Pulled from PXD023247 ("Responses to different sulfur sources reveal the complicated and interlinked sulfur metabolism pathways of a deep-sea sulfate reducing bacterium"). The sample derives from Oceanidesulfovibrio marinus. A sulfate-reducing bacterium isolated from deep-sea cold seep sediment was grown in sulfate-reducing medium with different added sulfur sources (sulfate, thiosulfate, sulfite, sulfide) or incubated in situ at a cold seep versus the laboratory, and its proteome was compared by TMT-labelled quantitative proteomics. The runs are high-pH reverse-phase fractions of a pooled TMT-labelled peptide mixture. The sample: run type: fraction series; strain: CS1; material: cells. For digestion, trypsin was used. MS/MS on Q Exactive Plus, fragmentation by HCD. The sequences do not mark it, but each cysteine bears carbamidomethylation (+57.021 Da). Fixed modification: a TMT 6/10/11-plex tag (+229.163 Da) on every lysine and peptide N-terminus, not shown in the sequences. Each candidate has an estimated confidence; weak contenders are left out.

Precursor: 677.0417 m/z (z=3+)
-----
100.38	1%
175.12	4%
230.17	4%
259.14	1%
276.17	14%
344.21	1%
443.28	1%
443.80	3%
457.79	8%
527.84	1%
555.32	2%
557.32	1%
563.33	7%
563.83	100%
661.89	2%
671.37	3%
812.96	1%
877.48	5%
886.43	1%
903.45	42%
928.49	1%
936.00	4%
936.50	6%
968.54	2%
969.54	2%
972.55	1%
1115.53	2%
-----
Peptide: NVNKPDPVTNSETR (99%)
PTMs: only the fixed ones
Monoisotopic mass: 2028.1006 Da
Precursor error: +1.3 ppm
Share of listed intensity explained: 87%
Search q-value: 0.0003
Residues the ladder does not order: P5-D6, P7-V8, T9-S11
Assignments: y1 (175.12), y2 (276.17), y8 (903.45), y10 (1115.53), b1 (344.21), b2 (443.28), b3 (557.32), b4^2 (457.79), b6^2 (563.83), b8^2 (661.89), b11^2 (812.96), b12^2 (877.48), y2-NH3 (259.14), y8-NH3 (886.43), b6-NH3^2 (555.32), precursor-NH3^3 (671.37), intact tag (230.17)